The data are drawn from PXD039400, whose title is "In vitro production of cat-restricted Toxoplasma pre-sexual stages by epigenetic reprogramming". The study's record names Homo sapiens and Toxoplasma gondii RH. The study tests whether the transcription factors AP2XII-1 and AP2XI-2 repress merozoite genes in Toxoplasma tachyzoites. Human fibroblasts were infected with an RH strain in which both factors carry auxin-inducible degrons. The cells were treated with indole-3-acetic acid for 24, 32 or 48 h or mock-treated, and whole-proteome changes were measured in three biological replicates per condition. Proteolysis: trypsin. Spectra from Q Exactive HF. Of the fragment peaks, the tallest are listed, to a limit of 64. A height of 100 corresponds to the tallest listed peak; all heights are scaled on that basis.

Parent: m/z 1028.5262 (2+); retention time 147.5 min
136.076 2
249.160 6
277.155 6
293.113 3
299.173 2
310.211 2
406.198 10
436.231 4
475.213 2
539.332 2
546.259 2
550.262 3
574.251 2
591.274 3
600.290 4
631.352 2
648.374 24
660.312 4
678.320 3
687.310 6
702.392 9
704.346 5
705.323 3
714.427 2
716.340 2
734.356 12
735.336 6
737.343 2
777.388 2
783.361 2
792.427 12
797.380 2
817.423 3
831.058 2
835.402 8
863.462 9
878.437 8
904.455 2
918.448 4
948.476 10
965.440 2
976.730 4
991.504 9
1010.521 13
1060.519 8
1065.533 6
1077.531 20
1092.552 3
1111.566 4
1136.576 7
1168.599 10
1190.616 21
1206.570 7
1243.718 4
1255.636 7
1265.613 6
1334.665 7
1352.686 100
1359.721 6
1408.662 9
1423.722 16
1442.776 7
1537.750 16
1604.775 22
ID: LYEINAPSGTFAGSPYLQK 99%
Chemical formula: C95H142N22O29
Calculated monoisotopic mass: 2055.0313 Da
Matched intensity: 51%
Cleavages seen: 12 of 18
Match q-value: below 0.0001
Observed mass: 2055.038 Da
Order taken from the database: L1-Y2, G13-S14, P15-K19
Annotation:
immonium Y: 136.076
a2+: 249.160
b2+: 277.155
int(YE): 293.113
int(INA): 299.173
b3+: 406.198
y5-NH3+: 631.352
y5+: 648.374
y7+: 792.427
y16-NH3++: 817.423
y8+: 863.462
y9+: 1010.521
y10+: 1111.566
y11+: 1168.599
y12+: 1255.636
y13-H2O+: 1334.665
y13+: 1352.686
b14+: 1408.662
y14+: 1423.722
y15+: 1537.750